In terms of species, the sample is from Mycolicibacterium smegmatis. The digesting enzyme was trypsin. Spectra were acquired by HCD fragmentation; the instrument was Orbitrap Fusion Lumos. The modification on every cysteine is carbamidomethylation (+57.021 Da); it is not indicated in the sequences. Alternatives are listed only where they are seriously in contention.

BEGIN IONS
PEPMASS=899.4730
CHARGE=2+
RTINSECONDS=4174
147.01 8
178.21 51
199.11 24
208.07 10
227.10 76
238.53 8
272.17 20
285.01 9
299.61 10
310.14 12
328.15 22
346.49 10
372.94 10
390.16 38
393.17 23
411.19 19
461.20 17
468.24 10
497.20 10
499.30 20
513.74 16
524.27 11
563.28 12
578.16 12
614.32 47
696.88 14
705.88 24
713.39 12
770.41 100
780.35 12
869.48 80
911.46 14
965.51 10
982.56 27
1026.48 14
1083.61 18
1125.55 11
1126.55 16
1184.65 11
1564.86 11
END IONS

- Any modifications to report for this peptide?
  Yes. To be listed: cyclisation to pyroglutamate on the N-terminus.

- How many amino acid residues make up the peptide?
  Peptide length = 16 residues.

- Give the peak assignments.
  [(199.11, "PE-CO internal"), (227.10, "PE internal"), (272.17, "y2+"), (310.14, "PET-H2O internal"), (328.15, "PET internal"), (499.30, "y4+"), (614.32, "y5+"), (696.88, "y13-H2O++"), (705.88, "y13++"), (713.39, "y6+"), (770.41, "y7+"), (869.48, "y8+"), (911.46, "b8-H2O+"), (982.56, "y9+"), (1083.61, "y10+"), (1184.65, "y11+")]

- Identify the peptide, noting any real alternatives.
  [-17.0265]-QYLPETTIVGVDINPR, 99%

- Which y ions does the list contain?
  y2, y4, y5, y6, y7, y8, y9, y10, y11 and y13.

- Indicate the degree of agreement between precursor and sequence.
  The m/z calculates to 899.4727, so the error is +0.3 ppm.

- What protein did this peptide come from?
  Rmt2 (rmt2, Q2YHI2), residues 131 to 146; number of other genes with the same peptide: 1.